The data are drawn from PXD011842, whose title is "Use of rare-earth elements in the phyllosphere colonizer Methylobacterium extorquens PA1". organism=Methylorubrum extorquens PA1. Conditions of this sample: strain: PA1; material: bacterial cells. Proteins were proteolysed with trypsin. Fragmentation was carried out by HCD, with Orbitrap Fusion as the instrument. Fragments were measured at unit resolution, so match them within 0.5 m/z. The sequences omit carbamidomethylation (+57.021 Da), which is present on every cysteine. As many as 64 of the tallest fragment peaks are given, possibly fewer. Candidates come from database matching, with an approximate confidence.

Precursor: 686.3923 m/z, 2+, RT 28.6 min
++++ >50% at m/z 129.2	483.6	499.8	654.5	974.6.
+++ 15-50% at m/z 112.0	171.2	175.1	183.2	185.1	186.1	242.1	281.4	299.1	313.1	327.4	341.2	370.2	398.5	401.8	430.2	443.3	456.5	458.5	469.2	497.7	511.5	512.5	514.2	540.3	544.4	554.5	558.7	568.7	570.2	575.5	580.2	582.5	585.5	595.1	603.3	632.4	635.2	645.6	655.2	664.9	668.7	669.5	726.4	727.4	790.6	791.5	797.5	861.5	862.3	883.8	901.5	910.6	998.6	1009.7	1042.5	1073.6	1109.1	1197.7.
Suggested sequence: KAVVLAGTGPVGM(ox)R (confidence 0.99)
Modifications: oxidation on M13; Chemical formula: C59H106N18O17S; Monoisotopic mass: 1370.7704 Da; Mass error: -0.3 ppm; Precursor neutral mass: 1370.770 Da; Order not shown by the fragments: K1-V3, G7-T8, P10-M13
Marked peaks: y1 (175.1) | b2-17 (183.2) | b3-18 (281.4) | b3 (299.1) | a4 (370.2) | b4 (398.5) | b5 (511.5) | b5 isotope (512.5) | a6 (554.5) | y5 (575.5) | b6 (582.5) | y6 (632.4) | y8 (790.6) | b9 (797.5) | y9 (861.5) | y9 isotope (862.3) | y10 (974.6) | y11 (1073.6) | b13 (1197.7)